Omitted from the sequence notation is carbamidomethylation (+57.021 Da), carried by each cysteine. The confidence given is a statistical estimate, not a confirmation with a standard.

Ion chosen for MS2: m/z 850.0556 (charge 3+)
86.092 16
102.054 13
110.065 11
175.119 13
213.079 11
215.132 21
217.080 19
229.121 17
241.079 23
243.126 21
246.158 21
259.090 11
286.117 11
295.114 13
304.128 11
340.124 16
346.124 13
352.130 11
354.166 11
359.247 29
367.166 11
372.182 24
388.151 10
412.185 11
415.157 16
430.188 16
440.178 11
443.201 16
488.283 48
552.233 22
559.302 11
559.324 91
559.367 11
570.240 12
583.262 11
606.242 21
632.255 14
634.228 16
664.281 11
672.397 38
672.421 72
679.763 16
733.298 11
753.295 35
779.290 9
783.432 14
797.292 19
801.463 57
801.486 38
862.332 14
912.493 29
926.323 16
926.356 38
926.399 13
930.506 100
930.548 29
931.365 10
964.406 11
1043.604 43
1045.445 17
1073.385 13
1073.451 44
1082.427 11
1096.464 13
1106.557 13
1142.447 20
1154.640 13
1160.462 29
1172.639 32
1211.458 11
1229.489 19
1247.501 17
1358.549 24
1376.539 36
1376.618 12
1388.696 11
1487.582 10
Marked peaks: 175.119 y1, 246.158 y2, 359.247 y3, 488.283 y4, 559.324 y5, 672.397 y6, 801.463 y7, 930.506 y8, 1043.604 y9, 1172.639 y10, 1388.696 y12, 295.114 b2, 634.228 b5, 797.292 b6, 926.323 b7, 1073.385 b8, 1160.462 b9, 1247.501 b10, 1376.539 b11, 753.295 b12^2+, 229.121 y2-NH3, 783.432 y7-H2O, 912.493 y8-H2O, 1154.640 y10-H2O, 570.240 b5-CH4SO, 733.298 b6-CH4SO, 779.290 b6-H2O, 862.332 b7-CH4SO, 1142.447 b9-H2O, 1229.489 b10-H2O, 1358.549 b11-H2O, 679.763 b11-H2O^2+, 1487.582 b12-H2O, 606.242 a5, 217.080 SE internal, 340.124 DSH internal, 346.124 SEE internal, 354.166 EEL-H2O internal, 372.182 EEL internal, 102.054 imm E
Sequences that fit:
  M(ox)FDSHYEFSSEELEEIAEIAR | 0.99
PTMs: oxidation on M1
Chemical formula: C111H162N26O41S
Calculated monoisotopic mass: 2547.1112 Da
Precursor mass error: +13.3 ppm
Backbone bonds with an ion: 17 of 20
Neutral mass: 2547.145 Da

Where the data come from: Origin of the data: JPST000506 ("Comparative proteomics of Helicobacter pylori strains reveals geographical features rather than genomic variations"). The sample: organism: Helicobacter pylori. Protein digestion was performed with trypsin.